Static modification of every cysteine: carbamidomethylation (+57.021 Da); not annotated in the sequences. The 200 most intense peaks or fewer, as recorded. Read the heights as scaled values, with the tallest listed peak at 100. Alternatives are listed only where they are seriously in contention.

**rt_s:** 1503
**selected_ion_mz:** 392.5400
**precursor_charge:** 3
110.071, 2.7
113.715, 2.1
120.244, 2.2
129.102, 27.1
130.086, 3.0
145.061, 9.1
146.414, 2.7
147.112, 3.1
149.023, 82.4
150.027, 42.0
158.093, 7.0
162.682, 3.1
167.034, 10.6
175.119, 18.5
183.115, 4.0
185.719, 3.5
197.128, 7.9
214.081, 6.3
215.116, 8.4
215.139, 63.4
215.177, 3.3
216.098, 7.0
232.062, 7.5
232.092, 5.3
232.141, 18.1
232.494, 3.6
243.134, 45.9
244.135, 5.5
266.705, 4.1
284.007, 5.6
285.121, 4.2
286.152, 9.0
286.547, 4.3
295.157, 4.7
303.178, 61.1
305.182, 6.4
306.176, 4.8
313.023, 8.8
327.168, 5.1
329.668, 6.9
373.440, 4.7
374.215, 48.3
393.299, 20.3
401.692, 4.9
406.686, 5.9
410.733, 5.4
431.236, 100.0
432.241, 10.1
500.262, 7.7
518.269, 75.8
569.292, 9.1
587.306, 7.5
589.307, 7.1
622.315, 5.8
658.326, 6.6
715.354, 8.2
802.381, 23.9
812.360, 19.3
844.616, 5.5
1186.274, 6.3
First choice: LELSGSASGAAGR
Probability correct: 99%
Not ruled out: -
Modified residues: none
Molecular formula: C47H82N16O19
Monoisotopic mass: 1174.5942 Da
Intensity explained: 61%
Stretches of unproven order: L1-E2, L3-S6
Peak annotations: {"175.12": "y1 +R", "232.14": "y2 +G", "303.18": "y3 +A", "374.22": "y4 +A", "431.24": "y5 +G", "518.27": "y6 +S", "589.31": "y7 +A", "295.16": "y7^2+", "243.13": "b2 +LE", "587.31": "b6", "158.09": "y1-17", "215.12": "y2-17", "286.15": "y3-17", "658.33": "y8-18", "329.67": "y8-18^2+", "715.35": "y9-18", "401.69": "y10-18^2+", "569.29": "b6-18", "215.14": "a2", "145.06": "SG internal", "214.08": "SGS-18 internal", "216.10": "GSA internal", "232.09": "SGS internal", "244.14": "b2 isotope", "432.24": "y5 isotope"}

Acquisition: The sample originates from Homo sapiens. The proteins underwent trypsin digestion. Fragmentation: HCD.